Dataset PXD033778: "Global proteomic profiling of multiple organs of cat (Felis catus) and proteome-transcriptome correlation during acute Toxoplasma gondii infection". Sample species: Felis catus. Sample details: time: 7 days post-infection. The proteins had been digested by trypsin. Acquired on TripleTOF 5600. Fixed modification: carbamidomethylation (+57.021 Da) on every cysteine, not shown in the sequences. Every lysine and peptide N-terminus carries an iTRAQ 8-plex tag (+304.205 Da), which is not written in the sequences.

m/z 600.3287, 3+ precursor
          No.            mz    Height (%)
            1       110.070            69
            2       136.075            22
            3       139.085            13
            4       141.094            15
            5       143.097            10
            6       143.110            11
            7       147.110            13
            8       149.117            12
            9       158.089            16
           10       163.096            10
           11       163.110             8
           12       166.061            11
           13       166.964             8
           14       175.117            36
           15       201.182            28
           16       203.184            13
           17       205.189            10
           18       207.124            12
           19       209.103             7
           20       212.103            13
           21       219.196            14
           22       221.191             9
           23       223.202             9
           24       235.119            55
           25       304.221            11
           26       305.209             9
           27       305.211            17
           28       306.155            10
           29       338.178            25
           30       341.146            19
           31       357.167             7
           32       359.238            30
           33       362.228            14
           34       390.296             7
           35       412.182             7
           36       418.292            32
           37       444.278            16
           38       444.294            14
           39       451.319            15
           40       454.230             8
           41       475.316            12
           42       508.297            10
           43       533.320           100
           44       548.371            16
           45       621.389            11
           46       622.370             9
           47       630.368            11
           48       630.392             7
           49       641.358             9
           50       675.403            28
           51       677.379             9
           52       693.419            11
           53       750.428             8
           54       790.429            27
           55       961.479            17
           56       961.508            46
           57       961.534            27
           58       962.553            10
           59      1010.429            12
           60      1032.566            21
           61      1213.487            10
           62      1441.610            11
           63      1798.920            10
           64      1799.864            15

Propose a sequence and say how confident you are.
IDPHAPNEILYGR (0.99)

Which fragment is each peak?
b2 = 533.320, H immonium = 110.070, y8 = 961.508, y1 = 175.117, b1 = 418.292, Y immonium = 136.075, y9 = 1032.566, PNE internal = 341.146, tag ion = 305.211, y1-NH3 = 158.089, b3 = 630.368, y4 = 508.297, PHA internal = 306.155, PNEI internal = 454.230, y6 = 750.428, a1 = 390.296, APNE internal = 412.182

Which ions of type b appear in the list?
b1, b2 and b3.

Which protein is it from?
Glutathione S-transferase LANCL1 (LANCL1, A0ABI7Z5W9), residues 152 to 164.

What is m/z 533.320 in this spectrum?
The ion b2 accounts for m/z 533.320: the first 2 residues (ID), charge 1+.